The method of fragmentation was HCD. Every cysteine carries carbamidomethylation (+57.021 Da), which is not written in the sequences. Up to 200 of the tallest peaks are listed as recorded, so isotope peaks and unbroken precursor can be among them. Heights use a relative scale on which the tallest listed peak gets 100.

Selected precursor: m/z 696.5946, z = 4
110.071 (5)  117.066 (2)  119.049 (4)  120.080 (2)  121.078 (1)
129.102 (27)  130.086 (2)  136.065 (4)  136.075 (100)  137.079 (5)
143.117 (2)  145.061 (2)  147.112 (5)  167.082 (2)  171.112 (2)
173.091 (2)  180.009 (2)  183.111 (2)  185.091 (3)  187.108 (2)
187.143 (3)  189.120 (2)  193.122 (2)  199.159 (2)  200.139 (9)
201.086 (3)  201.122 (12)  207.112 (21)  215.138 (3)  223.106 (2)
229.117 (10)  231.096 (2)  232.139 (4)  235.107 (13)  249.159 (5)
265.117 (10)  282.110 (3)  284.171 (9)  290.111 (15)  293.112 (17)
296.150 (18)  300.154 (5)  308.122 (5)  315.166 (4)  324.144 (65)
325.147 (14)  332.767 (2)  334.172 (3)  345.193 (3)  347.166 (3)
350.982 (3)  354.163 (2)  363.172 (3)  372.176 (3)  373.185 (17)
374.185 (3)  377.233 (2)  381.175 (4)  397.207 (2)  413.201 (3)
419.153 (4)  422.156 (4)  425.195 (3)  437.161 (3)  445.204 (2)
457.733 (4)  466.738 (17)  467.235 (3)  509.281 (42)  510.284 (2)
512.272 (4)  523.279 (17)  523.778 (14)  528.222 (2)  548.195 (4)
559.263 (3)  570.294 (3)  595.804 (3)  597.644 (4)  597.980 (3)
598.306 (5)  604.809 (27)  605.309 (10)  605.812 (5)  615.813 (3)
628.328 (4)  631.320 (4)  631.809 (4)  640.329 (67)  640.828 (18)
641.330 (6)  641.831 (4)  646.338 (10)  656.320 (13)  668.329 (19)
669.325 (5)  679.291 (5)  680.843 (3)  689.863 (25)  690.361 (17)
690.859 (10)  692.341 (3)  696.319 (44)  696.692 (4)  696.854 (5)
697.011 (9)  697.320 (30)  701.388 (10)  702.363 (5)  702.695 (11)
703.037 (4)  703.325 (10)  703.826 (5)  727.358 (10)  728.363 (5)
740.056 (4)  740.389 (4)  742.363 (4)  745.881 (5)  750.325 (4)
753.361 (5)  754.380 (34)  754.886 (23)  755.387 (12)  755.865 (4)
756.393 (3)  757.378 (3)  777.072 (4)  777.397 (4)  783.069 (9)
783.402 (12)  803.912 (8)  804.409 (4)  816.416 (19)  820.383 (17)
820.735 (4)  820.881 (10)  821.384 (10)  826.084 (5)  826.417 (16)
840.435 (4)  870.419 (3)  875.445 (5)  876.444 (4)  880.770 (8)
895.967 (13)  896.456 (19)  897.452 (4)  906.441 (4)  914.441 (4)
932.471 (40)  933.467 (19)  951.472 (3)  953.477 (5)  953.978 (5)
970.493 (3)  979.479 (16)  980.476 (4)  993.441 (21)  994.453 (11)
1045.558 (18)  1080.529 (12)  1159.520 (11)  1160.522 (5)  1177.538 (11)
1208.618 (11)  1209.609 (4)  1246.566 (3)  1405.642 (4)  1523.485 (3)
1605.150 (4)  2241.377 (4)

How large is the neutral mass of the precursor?
The value is 2782.349 Da, the product of (m/z − 1.00728) and 4.

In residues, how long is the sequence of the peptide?
Peptide length = 25 residues.

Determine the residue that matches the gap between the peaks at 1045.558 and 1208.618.
gap=163.060; residue=tyrosine (Y); residue mass=163.063

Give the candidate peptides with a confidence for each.
1. GSYEELAKDPSVEVAYIGTQHPQHK (confidence 99%)

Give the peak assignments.
- 110.071: immonium H
- 117.066: a2
- 129.102: y1-H2O
- 130.086: y1-NH3
- 136.075: immonium Y
- 137.079: immonium Y+i
- 143.117: internal VA-CO
- 145.061: b2
- 147.112: y1
- 167.082: internal PS-H2O
- 171.112: internal VA
- 185.091: internal PS
- 187.108: internal SV
- 200.139: internal AK
- 201.122: internal VE-CO
- 207.112: internal AY-CO
- 229.117: internal VE
- 235.107: internal AY
- 265.117: internal YE-CO
- 284.171: y2
- 290.111: b3-H2O
- 293.112: internal YE
- 300.154: internal EVA
- 308.122: b3
- 315.166: internal AKD
- 334.172: internal VAY
- 354.163: internal EEL-H2O
- 372.176: internal EEL
- 413.201: internal PSVE
- 419.153: b4-H2O
- 422.156: internal YEE
- 437.161: b4
- 457.733: y8-H2O^2
- 466.738: y8^2
- 467.235: y8^2+i
- 509.281: y4
- 510.284: y4+i
- 512.272: internal PSVEV
- 523.279: y9^2
- 523.778: y9^2+i
- 548.195: b5-H2O
- 595.804: y10-H2O^2
- 597.644: y16^3
- 597.980: y16^3+i
- 604.809: y10^2
- 605.309: y10^2+i
- 605.812: y10^2+2i
- 631.320: y11-H2O^2
- 631.809: y11-NH3^2
- 640.329: y11^2
- 640.828: y11^2+i
- 641.330: y11^2+2i
- 641.831: y11^2+3i
- 646.338: y5
- 679.291: b6
- 689.863: y12^2
- 690.361: y12^2+i
- 690.859: y12^2+2i
- 692.341: precursor-NH3^4
- 702.363: y19^3
- 702.695: y19^3+i
- 703.325: b13^2
- 703.826: b13^2+i
- 740.056: y20^3
- 740.389: y20^3+i
- 750.325: b7
- 754.380: y13^2
- 754.886: y13^2+i
- 755.387: y13^2+2i
- 757.378: y6-NH3
- 783.069: y21^3
- 783.402: y21^3+i
- 803.912: y14^2
- 804.409: y14^2+i
- 826.084: y22^3
- 875.445: y7
- 876.444: y7+i
- 895.967: y16^2
- 932.471: y8
- 933.467: y8+i
- 953.477: y17^2
- 953.978: y17^2+i
- 993.441: b9
- 1045.558: y9
- 1159.520: b11-H2O
- 1160.522: b11-H2O+i
- 1177.538: b11
- 1208.618: y10
- 1405.642: b13

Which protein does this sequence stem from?
Trans-1,2-dihydrobenzene-1,2-diol dehydrogenase (DHDH, Q9UQ10), residues 56 to 80.

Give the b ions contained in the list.
b2, b3, b4, b6, b7, b9, b11 and b13.

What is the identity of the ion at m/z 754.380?
m/z 754.380 is identified as y13^2, representing the last 13 residues (EVAYIGTQHPQHK), charge 2+.